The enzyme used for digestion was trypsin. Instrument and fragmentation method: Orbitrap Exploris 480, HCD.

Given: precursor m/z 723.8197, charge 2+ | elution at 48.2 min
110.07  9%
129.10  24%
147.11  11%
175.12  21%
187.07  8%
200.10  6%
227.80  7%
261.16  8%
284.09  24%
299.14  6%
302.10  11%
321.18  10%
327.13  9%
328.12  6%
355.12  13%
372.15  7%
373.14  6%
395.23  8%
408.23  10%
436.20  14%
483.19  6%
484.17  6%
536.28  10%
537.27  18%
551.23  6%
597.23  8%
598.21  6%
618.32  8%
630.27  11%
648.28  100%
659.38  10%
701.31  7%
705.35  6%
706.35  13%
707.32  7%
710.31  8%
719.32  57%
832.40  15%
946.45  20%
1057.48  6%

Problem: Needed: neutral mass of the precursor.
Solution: Evaluating 2 × (m/z − 1.00728) gives 1445.625 Da.

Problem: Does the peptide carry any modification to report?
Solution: The answer is no.

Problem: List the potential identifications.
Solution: EGDAQNLAPDDSSK
Reliability: 99%

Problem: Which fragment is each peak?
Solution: 147.11 [y1+] | 321.18 [y3+] | 436.20 [y4+] | 551.23 [y5+] | 648.28 [y6+] | 719.32 [y7+] | 832.40 [y8+] | 946.45 [y9+] | 187.07 [b2+] | 302.10 [b3+] | 373.14 [b4+] | 129.10 [y1-H2O+] | 630.27 [y6-H2O+] | 701.31 [y7-H2O+] | 1057.48 [y10-NH3+] | 284.09 [b3-H2O+] | 355.12 [b4-H2O+] | 483.19 [b5-H2O+] | 484.17 [b5-NH3+] | 597.23 [b6-H2O+] | 598.21 [b6-NH3+] | 710.31 [b7-H2O+] | 200.10 [internal-AQ] | 372.15 [internal-GDAQ]

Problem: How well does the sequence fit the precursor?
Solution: We calculate m/z 723.8208, so the error is -1.5 ppm.

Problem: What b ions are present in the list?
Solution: b2, b3 and b4.